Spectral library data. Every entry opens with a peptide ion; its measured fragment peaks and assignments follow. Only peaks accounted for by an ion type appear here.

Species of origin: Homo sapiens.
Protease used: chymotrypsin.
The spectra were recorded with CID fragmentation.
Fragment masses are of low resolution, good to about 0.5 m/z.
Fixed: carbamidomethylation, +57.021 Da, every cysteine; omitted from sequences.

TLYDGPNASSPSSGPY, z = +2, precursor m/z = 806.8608
(607.32 100) y6 | (608.30 9) y6 13C | (694.35 41) y7 | (695.37 7) y7 13C | (761.42 7) b7 |
(763.32 5) y8-H2O | (781.36 34) y8 | (782.39 9) y8 13C | (832.41 21) b8 | (852.41 7) y9 |
(901.43 8) b9-H2O | (919.41 30) b9 | (920.39 7) b9 13C | (988.47 11) b10-H2O | (1006.48 29) b10 |
(1007.52 7) b10 13C | (1120.55 9) y12 | (1235.53 10) y13 | (1277.55 7) b13 | (1334.60 7) b14
Chance of being right: 99%

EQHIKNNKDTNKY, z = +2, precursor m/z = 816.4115
(377.15 6) b3-H2O | (395.22 5) b3 | (480.26 4) a4 | (490.26 6) b4-H2O | (507.32 13) y4-H2O |
(525.37 7) y4 | (618.41 3) b5-H2O | (640.34 5) y5 | (688.02 18) y11²⁺ | (717.04 37) b12-H2O²⁺ |
(726.05 45) b12²⁺ | (752.26 20) y12²⁺ | (768.52 4) y6 | (807.61 100) parent-H2O²⁺ | (974.53 4) b8-H2O |
(996.54 8) y8 | (1089.54 7) b9-H2O | (1107.57 12) b9 | (1124.58 16) y9 | (1125.59 5) y9 13C |
(1208.67 3) b10 | (1237.65 5) y10
Chance of being right: 99%

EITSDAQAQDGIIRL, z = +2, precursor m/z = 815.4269
(288.23 39) y2 | (401.36 49) y3 | (571.38 50) y5 | (599.30 38) b6-H2O | (686.37 67) y6 |
(687.40 30) y6 13C | (694.38 50) y13²⁺ | (728.31 33) b7-NH3 | (745.36 27) b7 | (749.77 100) b14²⁺ |
(885.45 97) y8 | (886.50 51) y8 13C | (944.46 25) b9 | (996.54 28) y9-NH3 | (1013.53 39) y9 |
(1014.67 26) y9 13C | (1059.47 21) b10 | (1084.63 28) y10 | (1212.55 21) b12-NH3 | (1229.52 28) b12 |
(1230.54 26) b12 13C | (1342.60 38) b13 | (1343.75 38) b13 13C
Chance of being right: 99%

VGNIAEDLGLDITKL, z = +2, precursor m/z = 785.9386
(589.33 21) y5 | (699.28 15) b7 | (736.62 25) y14²⁺ | (759.63 63) y7 | (760.46 24) y7 13C |
(777.11 100) parent-H2O²⁺ | (795.42 15) b8-NH3 | (965.52 16) b10-NH3 | (987.48 26) y9 | (988.55 18) y9 13C |
(1097.45 22) b11 | (1116.59 23) y10 | (1117.62 15) y10 13C | (1187.63 31) y11 | (1188.64 26) y11 13C |
(1210.65 19) b12 | (1311.66 20) b13 | (1312.70 15) b13 13C
Chance of being right: 99%